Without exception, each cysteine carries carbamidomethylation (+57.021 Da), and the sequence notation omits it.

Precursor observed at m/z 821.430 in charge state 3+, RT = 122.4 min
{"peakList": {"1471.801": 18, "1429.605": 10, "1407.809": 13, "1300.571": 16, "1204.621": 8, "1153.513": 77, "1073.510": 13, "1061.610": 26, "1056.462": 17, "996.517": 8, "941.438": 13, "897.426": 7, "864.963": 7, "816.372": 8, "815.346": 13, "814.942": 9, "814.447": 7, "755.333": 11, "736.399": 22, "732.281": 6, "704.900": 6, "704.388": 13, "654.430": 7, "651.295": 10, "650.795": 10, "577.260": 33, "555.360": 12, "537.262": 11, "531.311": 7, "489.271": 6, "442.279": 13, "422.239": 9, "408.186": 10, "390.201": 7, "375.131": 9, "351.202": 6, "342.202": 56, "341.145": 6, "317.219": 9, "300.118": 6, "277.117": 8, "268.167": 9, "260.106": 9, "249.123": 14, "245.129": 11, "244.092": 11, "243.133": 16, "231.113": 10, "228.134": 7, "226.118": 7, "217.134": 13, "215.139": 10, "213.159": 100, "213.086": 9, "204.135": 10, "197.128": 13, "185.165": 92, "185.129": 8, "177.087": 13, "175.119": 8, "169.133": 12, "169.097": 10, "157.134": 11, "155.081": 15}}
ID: VLMQDFTGVPAVVDLAAM[Oxidation]RDGIK
Reliability: 90%
Modified residues: oxidation on M18; Chemical formula: C108H180N28O33S2; Intensity explained: 29%; Protein: Aconitate hydratase (acnA, Q5LR20); Protein positions: 92-114; Organism: Ruegeria pomeroyi; Observed mass: 2461.268 Da
Ions assigned: 185.165 (a2); 213.159 (b2); 268.167 (int. VPA); 317.219 (y3); 375.131 (int. MQD); 736.399 (y14^2); 814.447 (y16^2); 814.942 (y16^2+i); 864.963 (y17^2); 1204.621 (y11); 1471.801 (y14)

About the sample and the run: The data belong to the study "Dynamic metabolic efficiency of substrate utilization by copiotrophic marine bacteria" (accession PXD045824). The study's record names Alteromonas macleodii and Ruegeria pomeroyi DSS-3. Sample details: strain: DSS-3; material: cells; medium: acetate. Cleaved with trypsin. The instrument in this experiment was Orbitrap Fusion.